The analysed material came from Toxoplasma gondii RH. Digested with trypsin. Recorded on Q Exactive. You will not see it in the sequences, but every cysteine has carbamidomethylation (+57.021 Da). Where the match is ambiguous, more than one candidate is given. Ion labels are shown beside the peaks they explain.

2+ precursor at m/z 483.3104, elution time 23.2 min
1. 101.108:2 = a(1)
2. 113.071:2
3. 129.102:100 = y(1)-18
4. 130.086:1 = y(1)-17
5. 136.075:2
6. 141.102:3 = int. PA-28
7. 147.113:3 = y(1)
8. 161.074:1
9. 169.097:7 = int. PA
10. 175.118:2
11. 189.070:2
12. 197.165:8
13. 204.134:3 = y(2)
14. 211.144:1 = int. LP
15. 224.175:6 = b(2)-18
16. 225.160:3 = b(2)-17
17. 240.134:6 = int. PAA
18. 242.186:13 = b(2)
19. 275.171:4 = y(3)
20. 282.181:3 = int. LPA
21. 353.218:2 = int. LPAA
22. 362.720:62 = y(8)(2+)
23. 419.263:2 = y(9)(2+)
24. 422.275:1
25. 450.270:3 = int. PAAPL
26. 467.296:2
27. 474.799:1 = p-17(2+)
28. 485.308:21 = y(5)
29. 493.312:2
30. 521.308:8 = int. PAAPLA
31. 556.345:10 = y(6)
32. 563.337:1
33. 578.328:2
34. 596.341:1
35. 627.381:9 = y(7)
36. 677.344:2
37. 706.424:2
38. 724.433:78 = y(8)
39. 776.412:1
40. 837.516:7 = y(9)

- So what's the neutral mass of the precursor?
  Neutral mass: 964.606 Da; formula: (m/z − 1.00728) × 2.

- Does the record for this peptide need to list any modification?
  None.

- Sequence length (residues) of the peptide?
  It contains 10 residues.

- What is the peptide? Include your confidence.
  KLPAAPLAGK, near certain

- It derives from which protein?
  60S ribosomal protein L7a (BN1205_073140, B9PKF7), residues 20 to 29.

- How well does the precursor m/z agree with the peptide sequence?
  Theoretical m/z 483.3108; mass error -0.7 ppm.